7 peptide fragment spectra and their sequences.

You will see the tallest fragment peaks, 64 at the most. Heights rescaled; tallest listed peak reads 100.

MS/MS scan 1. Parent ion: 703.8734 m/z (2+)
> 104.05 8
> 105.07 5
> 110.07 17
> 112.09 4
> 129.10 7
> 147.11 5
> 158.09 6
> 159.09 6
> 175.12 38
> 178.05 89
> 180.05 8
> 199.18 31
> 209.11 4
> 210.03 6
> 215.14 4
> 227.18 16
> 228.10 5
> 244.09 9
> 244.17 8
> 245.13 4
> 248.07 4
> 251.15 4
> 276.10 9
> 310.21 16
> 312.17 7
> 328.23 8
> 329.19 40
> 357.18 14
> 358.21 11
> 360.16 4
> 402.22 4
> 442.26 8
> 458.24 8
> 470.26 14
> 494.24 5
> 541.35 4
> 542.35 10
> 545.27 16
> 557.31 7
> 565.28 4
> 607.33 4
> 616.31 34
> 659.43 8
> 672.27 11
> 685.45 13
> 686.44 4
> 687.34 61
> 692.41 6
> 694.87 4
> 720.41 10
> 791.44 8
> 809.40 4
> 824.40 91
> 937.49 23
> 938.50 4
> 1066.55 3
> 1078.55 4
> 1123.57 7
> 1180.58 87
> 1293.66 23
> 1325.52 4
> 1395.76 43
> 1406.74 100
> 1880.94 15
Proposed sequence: LLGGEIHAASEPGR
Match probability: 0.99
Intensity explained: 66%
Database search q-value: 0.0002
Fragment ions:
> 104.05 8 "?"
> 105.07 5 "?"
> 110.07 17 "imm H"
> 112.09 4 "imm R-NH3"
> 129.10 7 "?"
> 147.11 5 "?"
> 158.09 6 "y1-NH3"
> 159.09 6 "?"
> 175.12 38 "y1"
> 178.05 89 "?"
> 180.05 8 "?"
> 199.18 31 "a2"
> 209.11 4 "int. HA"
> 210.03 6 "?"
> 215.14 4 "?"
> 227.18 16 "b2"
> 228.10 5 "?"
> 244.09 9 "int. GGE"
> 244.17 8 "?"
> 245.13 4 "?"
> 248.07 4 "?"
> 251.15 4 "int. IH"
> 276.10 9 "?"
> 310.21 16 "?"
> 312.17 7 "y3-NH3"
> 328.23 8 "?"
> 329.19 40 "y3"
> 357.18 14 "int. LGGE"
> 358.21 11 "?"
> 360.16 4 "?"
> 402.22 4 "?"
> 442.26 8 "a5"
> 458.24 8 "y4"
> 470.26 14 "b5"
> 494.24 5 "?"
> 541.35 4 "?"
> 542.35 10 "?"
> 545.27 16 "y5"
> 557.31 7 "?"
> 565.28 4 "?"
> 607.33 4 "?"
> 616.31 34 "y6"
> 659.43 8 "?"
> 672.27 11 "?"
> 685.45 13 "?"
> 686.44 4 "?"
> 687.34 61 "y7"
> 692.41 6 "a7"
> 694.87 4 "precursor-H2O^2+"
> 720.41 10 "b7"
> 791.44 8 "b8"
> 809.40 4 "?"
> 824.40 91 "y8"
> 937.49 23 "y9"
> 938.50 4 "?"
> 1066.55 3 "?"
> 1078.55 4 "b11"
> 1123.57 7 "?"
> 1180.58 87 "y12"
> 1293.66 23 "y13"
> 1325.52 4 "?"
> 1395.76 43 "?"
> 1406.74 100 "precursor"
> 1880.94 15 "?"

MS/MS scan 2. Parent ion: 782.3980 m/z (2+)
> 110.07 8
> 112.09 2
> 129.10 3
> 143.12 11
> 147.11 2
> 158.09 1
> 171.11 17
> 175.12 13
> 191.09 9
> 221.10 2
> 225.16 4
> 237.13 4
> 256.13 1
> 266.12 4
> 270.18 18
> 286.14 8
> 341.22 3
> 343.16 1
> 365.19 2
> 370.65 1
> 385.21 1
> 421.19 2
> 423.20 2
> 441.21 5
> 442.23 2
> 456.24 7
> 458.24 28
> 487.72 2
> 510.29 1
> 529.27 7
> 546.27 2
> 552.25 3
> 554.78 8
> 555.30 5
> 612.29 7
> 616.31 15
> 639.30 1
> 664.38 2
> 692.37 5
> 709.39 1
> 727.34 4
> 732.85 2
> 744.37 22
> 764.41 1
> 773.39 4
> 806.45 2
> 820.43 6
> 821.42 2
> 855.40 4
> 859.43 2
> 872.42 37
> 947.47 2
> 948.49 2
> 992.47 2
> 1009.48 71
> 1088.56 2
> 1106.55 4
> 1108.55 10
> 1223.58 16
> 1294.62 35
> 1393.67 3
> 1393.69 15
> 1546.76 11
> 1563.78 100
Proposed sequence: GIVADVHQQSAPGER
Match probability: 0.99
Intensity explained: 88%
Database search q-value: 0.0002
Fragment ions:
> 110.07 8 "imm H"
> 112.09 2 "imm R-NH3"
> 129.10 3 "?"
> 143.12 11 "a2"
> 147.11 2 "?"
> 158.09 1 "y1-NH3"
> 171.11 17 "b2"
> 175.12 13 "y1"
> 191.09 9 "?"
> 221.10 2 "?"
> 225.16 4 "?"
> 237.13 4 "int. VH"
> 256.13 1 "int. SAP"
> 266.12 4 "int. HQ"
> 270.18 18 "b3"
> 286.14 8 "int. VAD"
> 341.22 3 "b4"
> 343.16 1 "?"
> 365.19 2 "int. VHQ"
> 370.65 1 "?"
> 385.21 1 "?"
> 421.19 2 "?"
> 423.20 2 "int. ADVH"
> 441.21 5 "y4-NH3"
> 442.23 2 "?"
> 456.24 7 "b5"
> 458.24 28 "y4"
> 487.72 2 "?"
> 510.29 1 "?"
> 529.27 7 "y5"
> 546.27 2 "y10-NH3^2+"
> 552.25 3 "?"
> 554.78 8 "y10^2+"
> 555.30 5 "?"
> 612.29 7 "y11^2+"
> 616.31 15 "y6"
> 639.30 1 "y12-NH3^2+"
> 664.38 2 "?"
> 692.37 5 "b7"
> 709.39 1 "?"
> 727.34 4 "y7-NH3"
> 732.85 2 "?"
> 744.37 22 "y7"
> 764.41 1 "?"
> 773.39 4 "precursor-H2O^2+"
> 806.45 2 "?"
> 820.43 6 "b8"
> 821.42 2 "?"
> 855.40 4 "y8-NH3"
> 859.43 2 "?"
> 872.42 37 "y8"
> 947.47 2 "?"
> 948.49 2 "b9"
> 992.47 2 "?"
> 1009.48 71 "y9"
> 1088.56 2 "b11-H2O"
> 1106.55 4 "?"
> 1108.55 10 "y10"
> 1223.58 16 "y11"
> 1294.62 35 "y12"
> 1393.67 3 "?"
> 1393.69 15 "y13"
> 1546.76 11 "?"
> 1563.78 100 "precursor"

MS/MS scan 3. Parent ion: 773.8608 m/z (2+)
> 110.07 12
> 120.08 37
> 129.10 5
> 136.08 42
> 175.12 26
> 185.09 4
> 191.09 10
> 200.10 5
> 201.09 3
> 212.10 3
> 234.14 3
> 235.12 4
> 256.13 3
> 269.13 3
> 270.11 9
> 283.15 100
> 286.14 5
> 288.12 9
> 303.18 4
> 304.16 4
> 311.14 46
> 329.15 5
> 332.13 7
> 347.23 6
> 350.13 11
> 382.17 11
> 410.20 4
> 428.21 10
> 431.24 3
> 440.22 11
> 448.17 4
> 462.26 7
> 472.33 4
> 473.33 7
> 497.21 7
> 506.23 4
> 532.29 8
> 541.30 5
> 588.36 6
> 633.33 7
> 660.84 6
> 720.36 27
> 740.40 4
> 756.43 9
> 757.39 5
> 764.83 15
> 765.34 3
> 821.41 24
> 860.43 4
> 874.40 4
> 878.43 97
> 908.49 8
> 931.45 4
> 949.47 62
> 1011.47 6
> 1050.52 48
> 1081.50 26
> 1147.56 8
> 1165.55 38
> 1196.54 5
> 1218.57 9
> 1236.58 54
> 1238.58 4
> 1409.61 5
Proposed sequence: FYADTAGTSTTQQR
Match probability: 0.99
Intensity explained: 73%
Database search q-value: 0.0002
Fragment ions:
> 110.07 12 "?"
> 120.08 37 "imm F"
> 129.10 5 "?"
> 136.08 42 "imm Y"
> 175.12 26 "y1"
> 185.09 4 "?"
> 191.09 10 "?"
> 200.10 5 "?"
> 201.09 3 "?"
> 212.10 3 "?"
> 234.14 3 "?"
> 235.12 4 "?"
> 256.13 3 "?"
> 269.13 3 "?"
> 270.11 9 "int. ADT-H2O"
> 283.15 100 "a2"
> 286.14 5 "?"
> 288.12 9 "int. ADT"
> 303.18 4 "y2"
> 304.16 4 "?"
> 311.14 46 "b2"
> 329.15 5 "?"
> 332.13 7 "?"
> 347.23 6 "?"
> 350.13 11 "int. YAD"
> 382.17 11 "b3"
> 410.20 4 "?"
> 428.21 10 "?"
> 431.24 3 "y3"
> 440.22 11 "?"
> 448.17 4 "?"
> 462.26 7 "?"
> 472.33 4 "?"
> 473.33 7 "?"
> 497.21 7 "b4"
> 506.23 4 "?"
> 532.29 8 "y4"
> 541.30 5 "?"
> 588.36 6 "?"
> 633.33 7 "y5"
> 660.84 6 "?"
> 720.36 27 "y6"
> 740.40 4 "?"
> 756.43 9 "?"
> 757.39 5 "?"
> 764.83 15 "?"
> 765.34 3 "precursor-NH3^2+"
> 821.41 24 "y7"
> 860.43 4 "y8-H2O"
> 874.40 4 "?"
> 878.43 97 "y8"
> 908.49 8 "?"
> 931.45 4 "y9-H2O"
> 949.47 62 "y9"
> 1011.47 6 "?"
> 1050.52 48 "y10"
> 1081.50 26 "?"
> 1147.56 8 "?"
> 1165.55 38 "y11"
> 1196.54 5 "?"
> 1218.57 9 "y12-H2O"
> 1236.58 54 "y12"
> 1238.58 4 "?"
> 1409.61 5 "?"

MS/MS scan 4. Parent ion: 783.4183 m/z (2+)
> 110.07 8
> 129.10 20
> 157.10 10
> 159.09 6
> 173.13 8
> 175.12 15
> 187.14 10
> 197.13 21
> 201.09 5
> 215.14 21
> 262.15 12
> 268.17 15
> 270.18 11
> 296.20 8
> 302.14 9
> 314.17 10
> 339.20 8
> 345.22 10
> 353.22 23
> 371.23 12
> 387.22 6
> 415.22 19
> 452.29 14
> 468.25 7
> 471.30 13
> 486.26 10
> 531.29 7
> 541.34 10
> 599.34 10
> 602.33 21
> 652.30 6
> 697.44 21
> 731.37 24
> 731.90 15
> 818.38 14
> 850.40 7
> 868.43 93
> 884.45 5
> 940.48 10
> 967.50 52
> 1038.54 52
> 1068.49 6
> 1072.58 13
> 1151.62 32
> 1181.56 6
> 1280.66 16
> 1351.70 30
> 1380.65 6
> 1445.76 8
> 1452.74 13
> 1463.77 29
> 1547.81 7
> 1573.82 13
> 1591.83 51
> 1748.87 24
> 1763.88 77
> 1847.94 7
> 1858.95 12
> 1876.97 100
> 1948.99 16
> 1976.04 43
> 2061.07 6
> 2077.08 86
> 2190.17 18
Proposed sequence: LTAELAVHEAGEGLR
Match probability: 0.99
Intensity explained: 39%
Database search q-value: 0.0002
Fragment ions:
> 110.07 8 "imm H"
> 129.10 20 "?"
> 157.10 10 "?"
> 159.09 6 "?"
> 173.13 8 "?"
> 175.12 15 "y1"
> 187.14 10 "a2"
> 197.13 21 "b2-H2O"
> 201.09 5 "?"
> 215.14 21 "b2"
> 262.15 12 "?"
> 268.17 15 "b3-H2O"
> 270.18 11 "?"
> 296.20 8 "?"
> 302.14 9 "int. TAE"
> 314.17 10 "int. AEL"
> 339.20 8 "?"
> 345.22 10 "y3"
> 353.22 23 "?"
> 371.23 12 "?"
> 387.22 6 "a4"
> 415.22 19 "b4"
> 452.29 14 "?"
> 468.25 7 "?"
> 471.30 13 "?"
> 486.26 10 "?"
> 531.29 7 "y5"
> 541.34 10 "?"
> 599.34 10 "b6"
> 602.33 21 "y6"
> 652.30 6 "?"
> 697.44 21 "?"
> 731.37 24 "y7"
> 731.90 15 "?"
> 818.38 14 "?"
> 850.40 7 "?"
> 868.43 93 "y8"
> 884.45 5 "?"
> 940.48 10 "?"
> 967.50 52 "y9"
> 1038.54 52 "y10"
> 1068.49 6 "?"
> 1072.58 13 "?"
> 1151.62 32 "y11"
> 1181.56 6 "?"
> 1280.66 16 "y12"
> 1351.70 30 "y13"
> 1380.65 6 "?"
> 1445.76 8 "?"
> 1452.74 13 "y14"
> 1463.77 29 "?"
> 1547.81 7 "?"
> 1573.82 13 "?"
> 1591.83 51 "?"
> 1748.87 24 "?"
> 1763.88 77 "?"
> 1847.94 7 "?"
> 1858.95 12 "?"
> 1876.97 100 "?"
> 1948.99 16 "?"
> 1976.04 43 "?"
> 2061.07 6 "?"
> 2077.08 86 "?"
> 2190.17 18 "?"

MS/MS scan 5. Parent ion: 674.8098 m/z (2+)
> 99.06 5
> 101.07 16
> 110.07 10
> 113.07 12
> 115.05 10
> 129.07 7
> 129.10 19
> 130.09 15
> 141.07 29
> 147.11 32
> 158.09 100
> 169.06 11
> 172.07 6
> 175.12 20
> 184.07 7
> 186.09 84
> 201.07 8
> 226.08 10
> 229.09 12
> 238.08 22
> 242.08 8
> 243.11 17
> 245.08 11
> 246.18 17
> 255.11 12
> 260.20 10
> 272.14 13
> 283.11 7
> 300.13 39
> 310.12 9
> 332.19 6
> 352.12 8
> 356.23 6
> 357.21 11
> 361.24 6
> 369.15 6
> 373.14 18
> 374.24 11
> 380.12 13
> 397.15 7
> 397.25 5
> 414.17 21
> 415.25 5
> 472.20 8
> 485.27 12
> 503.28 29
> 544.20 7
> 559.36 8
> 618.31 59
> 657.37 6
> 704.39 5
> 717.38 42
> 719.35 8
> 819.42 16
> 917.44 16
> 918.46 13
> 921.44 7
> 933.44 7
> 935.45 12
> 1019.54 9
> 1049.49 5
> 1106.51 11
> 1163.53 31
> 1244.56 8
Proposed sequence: TGQEDVAWTEGR
Match probability: 0.90
Intensity explained: 18%
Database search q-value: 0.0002
Fragment ions:
> 99.06 5 "?"
> 101.07 16 "imm Q"
> 110.07 10 "?"
> 113.07 12 "?"
> 115.05 10 "?"
> 129.07 7 "?"
> 129.10 19 "?"
> 130.09 15 "?"
> 141.07 29 "b2-H2O"
> 147.11 32 "?"
> 158.09 100 "y1-NH3"
> 169.06 11 "?"
> 172.07 6 "?"
> 175.12 20 "y1"
> 184.07 7 "?"
> 186.09 84 "?"
> 201.07 8 "?"
> 226.08 10 "?"
> 229.09 12 "?"
> 238.08 22 "?"
> 242.08 8 "?"
> 243.11 17 "?"
> 245.08 11 "?"
> 246.18 17 "?"
> 255.11 12 "?"
> 260.20 10 "?"
> 272.14 13 "?"
> 283.11 7 "?"
> 300.13 39 "?"
> 310.12 9 "?"
> 332.19 6 "?"
> 352.12 8 "?"
> 356.23 6 "?"
> 357.21 11 "?"
> 361.24 6 "?"
> 369.15 6 "?"
> 373.14 18 "?"
> 374.24 11 "?"
> 380.12 13 "?"
> 397.15 7 "?"
> 397.25 5 "?"
> 414.17 21 "?"
> 415.25 5 "?"
> 472.20 8 "?"
> 485.27 12 "?"
> 503.28 29 "?"
> 544.20 7 "?"
> 559.36 8 "?"
> 618.31 59 "?"
> 657.37 6 "?"
> 704.39 5 "?"
> 717.38 42 "?"
> 719.35 8 "y6"
> 819.42 16 "?"
> 917.44 16 "?"
> 918.46 13 "?"
> 921.44 7 "?"
> 933.44 7 "y8"
> 935.45 12 "?"
> 1019.54 9 "?"
> 1049.49 5 "?"
> 1106.51 11 "?"
> 1163.53 31 "?"
> 1244.56 8 "?"

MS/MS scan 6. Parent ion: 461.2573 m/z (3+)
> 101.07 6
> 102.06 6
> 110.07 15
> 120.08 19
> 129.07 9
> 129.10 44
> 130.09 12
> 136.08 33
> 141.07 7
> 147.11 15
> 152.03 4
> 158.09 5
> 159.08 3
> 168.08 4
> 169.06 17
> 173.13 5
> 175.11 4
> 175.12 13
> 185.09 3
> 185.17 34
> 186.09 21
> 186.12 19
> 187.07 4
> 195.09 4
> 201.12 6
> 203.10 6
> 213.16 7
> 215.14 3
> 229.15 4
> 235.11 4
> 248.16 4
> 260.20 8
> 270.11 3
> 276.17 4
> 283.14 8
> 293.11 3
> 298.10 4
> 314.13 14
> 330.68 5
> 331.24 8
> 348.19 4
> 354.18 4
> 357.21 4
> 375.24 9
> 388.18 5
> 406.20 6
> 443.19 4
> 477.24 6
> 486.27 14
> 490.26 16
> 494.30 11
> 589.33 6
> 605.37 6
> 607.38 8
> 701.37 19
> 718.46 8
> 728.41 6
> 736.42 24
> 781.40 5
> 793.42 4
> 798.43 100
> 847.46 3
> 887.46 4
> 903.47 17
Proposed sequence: LVADGKPPFANPR
Match probability: 0.90
Intensity explained: 33%
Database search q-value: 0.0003
Fragment ions:
> 101.07 6 "?"
> 102.06 6 "?"
> 110.07 15 "?"
> 120.08 19 "imm F"
> 129.07 9 "?"
> 129.10 44 "?"
> 130.09 12 "?"
> 136.08 33 "?"
> 141.07 7 "?"
> 147.11 15 "?"
> 152.03 4 "?"
> 158.09 5 "y1-NH3"
> 159.08 3 "?"
> 168.08 4 "?"
> 169.06 17 "?"
> 173.13 5 "?"
> 175.11 4 "?"
> 175.12 13 "y1"
> 185.09 3 "?"
> 185.17 34 "a2"
> 186.09 21 "?"
> 186.12 19 "?"
> 187.07 4 "?"
> 195.09 4 "?"
> 201.12 6 "?"
> 203.10 6 "?"
> 213.16 7 "b2"
> 215.14 3 "?"
> 229.15 4 "?"
> 235.11 4 "?"
> 248.16 4 "?"
> 260.20 8 "?"
> 270.11 3 "?"
> 276.17 4 "?"
> 283.14 8 "int. ANP"
> 293.11 3 "?"
> 298.10 4 "?"
> 314.13 14 "?"
> 330.68 5 "?"
> 331.24 8 "?"
> 348.19 4 "?"
> 354.18 4 "?"
> 357.21 4 "?"
> 375.24 9 "?"
> 388.18 5 "?"
> 406.20 6 "?"
> 443.19 4 "?"
> 477.24 6 "?"
> 486.27 14 "?"
> 490.26 16 "b10-NH3^2+"
> 494.30 11 "?"
> 589.33 6 "?"
> 605.37 6 "?"
> 607.38 8 "?"
> 701.37 19 "y6"
> 718.46 8 "?"
> 728.41 6 "?"
> 736.42 24 "?"
> 781.40 5 "y7-NH3"
> 793.42 4 "?"
> 798.43 100 "y7"
> 847.46 3 "?"
> 887.46 4 "?"
> 903.47 17 "?"

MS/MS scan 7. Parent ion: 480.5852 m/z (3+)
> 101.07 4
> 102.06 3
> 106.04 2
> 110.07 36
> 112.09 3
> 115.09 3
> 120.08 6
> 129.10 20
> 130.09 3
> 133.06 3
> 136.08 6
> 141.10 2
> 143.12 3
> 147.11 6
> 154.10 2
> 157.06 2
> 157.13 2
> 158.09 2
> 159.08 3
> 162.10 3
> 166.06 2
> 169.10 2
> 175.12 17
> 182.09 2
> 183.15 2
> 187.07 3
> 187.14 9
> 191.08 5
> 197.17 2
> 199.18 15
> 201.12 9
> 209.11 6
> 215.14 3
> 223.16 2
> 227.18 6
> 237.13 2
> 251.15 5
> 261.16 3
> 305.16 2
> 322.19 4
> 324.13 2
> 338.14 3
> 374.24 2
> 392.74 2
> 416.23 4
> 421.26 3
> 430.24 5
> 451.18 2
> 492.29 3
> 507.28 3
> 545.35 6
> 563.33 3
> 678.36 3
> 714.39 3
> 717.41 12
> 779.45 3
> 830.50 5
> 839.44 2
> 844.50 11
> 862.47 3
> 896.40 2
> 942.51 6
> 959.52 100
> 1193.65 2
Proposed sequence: TLAHQGGPDAAVFR
Match probability: 0.99
Intensity explained: 24%
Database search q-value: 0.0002
Fragment ions:
> 101.07 4 "imm Q"
> 102.06 3 "?"
> 106.04 2 "?"
> 110.07 36 "imm H"
> 112.09 3 "imm R-NH3"
> 115.09 3 "?"
> 120.08 6 "imm F"
> 129.10 20 "?"
> 130.09 3 "?"
> 133.06 3 "?"
> 136.08 6 "?"
> 141.10 2 "?"
> 143.12 3 "?"
> 147.11 6 "?"
> 154.10 2 "?"
> 157.06 2 "?"
> 157.13 2 "?"
> 158.09 2 "y1-NH3"
> 159.08 3 "?"
> 162.10 3 "?"
> 166.06 2 "?"
> 169.10 2 "?"
> 175.12 17 "y1"
> 182.09 2 "?"
> 183.15 2 "?"
> 187.07 3 "?"
> 187.14 9 "a2"
> 191.08 5 "?"
> 197.17 2 "?"
> 199.18 15 "?"
> 201.12 9 "?"
> 209.11 6 "?"
> 215.14 3 "b2"
> 223.16 2 "?"
> 227.18 6 "?"
> 237.13 2 "?"
> 251.15 5 "?"
> 261.16 3 "?"
> 305.16 2 "y2-NH3"
> 322.19 4 "y2"
> 324.13 2 "?"
> 338.14 3 "?"
> 374.24 2 "?"
> 392.74 2 "?"
> 416.23 4 "?"
> 421.26 3 "y3"
> 430.24 5 "?"
> 451.18 2 "?"
> 492.29 3 "y4"
> 507.28 3 "?"
> 545.35 6 "?"
> 563.33 3 "y5"
> 678.36 3 "y6"
> 714.39 3 "?"
> 717.41 12 "?"
> 779.45 3 "?"
> 830.50 5 "?"
> 839.44 2 "?"
> 844.50 11 "?"
> 862.47 3 "?"
> 896.40 2 "?"
> 942.51 6 "?"
> 959.52 100 "?"
> 1193.65 2 "?"

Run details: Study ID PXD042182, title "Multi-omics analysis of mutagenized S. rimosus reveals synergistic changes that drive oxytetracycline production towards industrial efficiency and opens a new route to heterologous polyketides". Derived from Streptomyces rimosus subsp. rimosus. For digestion, trypsin was used. Measured on Q Exactive HF. Note that fragments of known charge are reported as if singly charged.